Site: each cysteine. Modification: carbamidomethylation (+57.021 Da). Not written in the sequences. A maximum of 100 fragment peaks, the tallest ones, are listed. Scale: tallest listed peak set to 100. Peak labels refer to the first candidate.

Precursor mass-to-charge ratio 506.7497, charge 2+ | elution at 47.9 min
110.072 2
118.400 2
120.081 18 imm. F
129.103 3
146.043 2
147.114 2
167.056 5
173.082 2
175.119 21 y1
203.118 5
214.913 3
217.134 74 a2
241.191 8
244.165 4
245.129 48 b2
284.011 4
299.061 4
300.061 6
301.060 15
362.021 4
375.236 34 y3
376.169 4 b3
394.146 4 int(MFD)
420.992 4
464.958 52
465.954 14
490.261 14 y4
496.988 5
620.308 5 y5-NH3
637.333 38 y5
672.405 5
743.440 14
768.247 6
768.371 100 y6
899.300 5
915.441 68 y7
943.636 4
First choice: PFMFDISR 0.99
Modifications: none | Chemical formula: C47H69N11O12S | Theoretical neutral mass: 1011.4848 Da | Precursor error: +0.1 ppm | Matched intensity: 70% | Bond coverage: 6 of 7 | Source protein: Chaperonin-containing T-complex member BBS12 (BBS12, Q6ZW61) | Residues: 307-314 | Organism: Homo sapiens | Measured neutral mass: 1011.485 Da | Order not fixed by the main ion series: I6-S7

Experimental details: Taxon: Homo sapiens. The protease here was trypsin. Note that fragmentation was by HCD.